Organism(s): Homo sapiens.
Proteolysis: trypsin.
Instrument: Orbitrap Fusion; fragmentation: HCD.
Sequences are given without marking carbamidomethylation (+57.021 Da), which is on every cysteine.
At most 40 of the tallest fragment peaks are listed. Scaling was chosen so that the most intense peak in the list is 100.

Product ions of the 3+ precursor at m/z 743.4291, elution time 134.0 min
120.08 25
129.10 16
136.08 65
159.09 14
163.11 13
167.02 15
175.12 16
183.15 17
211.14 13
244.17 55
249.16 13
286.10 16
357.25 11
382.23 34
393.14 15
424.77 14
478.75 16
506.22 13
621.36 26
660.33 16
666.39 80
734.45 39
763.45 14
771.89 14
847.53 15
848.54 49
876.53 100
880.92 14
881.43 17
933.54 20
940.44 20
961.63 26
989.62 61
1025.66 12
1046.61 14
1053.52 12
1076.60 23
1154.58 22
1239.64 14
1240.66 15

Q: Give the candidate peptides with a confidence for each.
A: LGRPLEPILYNDILYTLPK
Assignment confidence: confident

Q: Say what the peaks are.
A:
876.53 b8
666.39 b6
136.08 immonium Y
989.62 b9
244.17 y2
848.54 a8
734.45 y6
382.23 b7²⁺
621.36 y5
961.63 a9
1076.60 y9
183.15 internal PL-CO
129.10 y1-H2O
393.14 internal YND
847.53 y7
763.45 b7
506.22 internal LYND
211.14 internal PL
357.25 y3

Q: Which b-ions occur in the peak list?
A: b6, b7, b8 and b9.

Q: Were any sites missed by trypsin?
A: No missed cleavages.